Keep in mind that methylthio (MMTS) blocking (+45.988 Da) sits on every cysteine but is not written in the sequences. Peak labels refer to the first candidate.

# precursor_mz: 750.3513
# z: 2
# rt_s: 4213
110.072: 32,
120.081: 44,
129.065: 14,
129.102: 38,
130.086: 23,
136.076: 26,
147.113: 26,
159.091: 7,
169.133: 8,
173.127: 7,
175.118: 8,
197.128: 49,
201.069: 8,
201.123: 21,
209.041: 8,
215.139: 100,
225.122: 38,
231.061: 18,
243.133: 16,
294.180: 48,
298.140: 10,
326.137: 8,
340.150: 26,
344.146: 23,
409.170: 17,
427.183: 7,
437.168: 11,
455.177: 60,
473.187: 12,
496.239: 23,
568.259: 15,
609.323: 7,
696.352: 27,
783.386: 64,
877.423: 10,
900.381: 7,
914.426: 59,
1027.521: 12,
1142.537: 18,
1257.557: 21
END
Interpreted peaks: {"120.081": "imm F", "129.102": "y1-H2O", "130.086": "y1-NH3", "147.113": "y1", "173.127": "int SL-CO", "201.123": "int SL", "215.139": "a2", "225.122": "b2-H2O", "231.061": "int DD", "243.133": "b2", "294.180": "y2", "340.150": "b3-H2O", "344.146": "int LDD", "455.177": "b4-H2O", "473.187": "b4", "496.239": "y4", "568.259": "b5-H2O", "609.323": "y5", "696.352": "y6", "783.386": "y7", "914.426": "y8", "1142.537": "y10", "1257.557": "y11"}
Possible peptides:
- ELDDLMSSLSDFK: confident, 99%
Formula: C64H102N14O25S | Calculated mass: 1498.6861 Da | Precursor mass error: +1.3 ppm | Bonds covered: 10 of 12 | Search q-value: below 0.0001 | Measured neutral mass: 1498.688 Da | Residues the ladder does not order: E1-L2, S10-D11

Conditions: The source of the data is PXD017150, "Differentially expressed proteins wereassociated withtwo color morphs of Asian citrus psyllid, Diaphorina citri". Organism: Diaphorina citri. Protease: trypsin. The peptides were measured on Q Exactive.